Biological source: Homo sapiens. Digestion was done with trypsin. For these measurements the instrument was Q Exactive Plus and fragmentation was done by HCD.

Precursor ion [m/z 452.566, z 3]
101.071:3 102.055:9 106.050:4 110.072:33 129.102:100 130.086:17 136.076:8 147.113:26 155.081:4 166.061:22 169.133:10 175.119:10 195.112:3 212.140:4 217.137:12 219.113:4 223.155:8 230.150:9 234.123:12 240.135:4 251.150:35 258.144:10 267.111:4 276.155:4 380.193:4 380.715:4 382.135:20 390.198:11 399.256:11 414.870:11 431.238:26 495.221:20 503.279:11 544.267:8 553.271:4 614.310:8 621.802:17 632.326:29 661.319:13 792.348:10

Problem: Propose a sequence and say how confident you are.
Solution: IHEDTKEINEK [firm]

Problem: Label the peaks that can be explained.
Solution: y1 = 147.113; y2 = 276.155; y3 = 390.198; y4 = 503.279; y5 = 632.326; y6^2+ = 380.715; y7^2+ = 431.238; y9^2+ = 553.271; y10^2+ = 621.802; y10^3+ = 414.870; b2 = 251.150; b3 = 380.193; b4 = 495.221; y1-H2O = 129.102; y1-NH3 = 130.086; y2-H2O = 258.144; y5-H2O = 614.310; y9-H2O^2+ = 544.267; a2 = 223.155; int(TK-H2O) = 212.140; int(TK) = 230.150; int(HE) = 267.111; int(HED) = 382.135; immonium E = 102.055; immonium H = 110.072